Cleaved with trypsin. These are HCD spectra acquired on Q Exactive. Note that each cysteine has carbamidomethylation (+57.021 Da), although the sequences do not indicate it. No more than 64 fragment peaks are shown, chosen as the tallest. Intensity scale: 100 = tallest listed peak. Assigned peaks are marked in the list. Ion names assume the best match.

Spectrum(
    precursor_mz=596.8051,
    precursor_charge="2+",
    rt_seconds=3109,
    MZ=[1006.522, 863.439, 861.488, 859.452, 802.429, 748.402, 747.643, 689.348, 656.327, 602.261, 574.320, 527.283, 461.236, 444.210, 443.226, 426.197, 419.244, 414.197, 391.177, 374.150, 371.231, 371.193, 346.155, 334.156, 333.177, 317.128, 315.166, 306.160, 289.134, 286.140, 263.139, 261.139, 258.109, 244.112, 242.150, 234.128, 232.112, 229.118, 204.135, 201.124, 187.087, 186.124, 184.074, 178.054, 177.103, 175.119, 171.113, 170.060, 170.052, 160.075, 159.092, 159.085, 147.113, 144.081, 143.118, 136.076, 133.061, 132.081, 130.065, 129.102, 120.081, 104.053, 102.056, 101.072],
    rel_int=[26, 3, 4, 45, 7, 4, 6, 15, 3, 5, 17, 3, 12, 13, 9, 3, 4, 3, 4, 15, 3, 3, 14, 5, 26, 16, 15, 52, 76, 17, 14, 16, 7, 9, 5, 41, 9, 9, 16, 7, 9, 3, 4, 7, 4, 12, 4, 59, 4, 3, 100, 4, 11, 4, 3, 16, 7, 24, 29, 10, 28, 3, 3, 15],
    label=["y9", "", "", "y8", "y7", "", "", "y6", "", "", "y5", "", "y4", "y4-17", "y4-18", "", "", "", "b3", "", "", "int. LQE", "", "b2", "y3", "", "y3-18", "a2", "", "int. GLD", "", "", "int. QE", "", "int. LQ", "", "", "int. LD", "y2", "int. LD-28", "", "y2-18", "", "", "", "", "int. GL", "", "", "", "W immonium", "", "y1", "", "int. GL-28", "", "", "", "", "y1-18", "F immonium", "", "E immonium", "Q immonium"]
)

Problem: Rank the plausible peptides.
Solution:
1) WFGLDLQEGK 99%

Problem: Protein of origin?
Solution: T-complex protein 1 subunit alpha (BOX15_Mlig005579g1, A0A267DMU8), residues 493 to 502 (shared; other genes: 4).

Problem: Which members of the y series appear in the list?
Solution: y1, y2, y3, y4, y5, y6, y7, y8 and y9.

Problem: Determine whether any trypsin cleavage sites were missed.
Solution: No, none.

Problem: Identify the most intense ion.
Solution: The peak at m/z 159.092 is assigned to W immonium, which represents the immonium ion of tryptophan.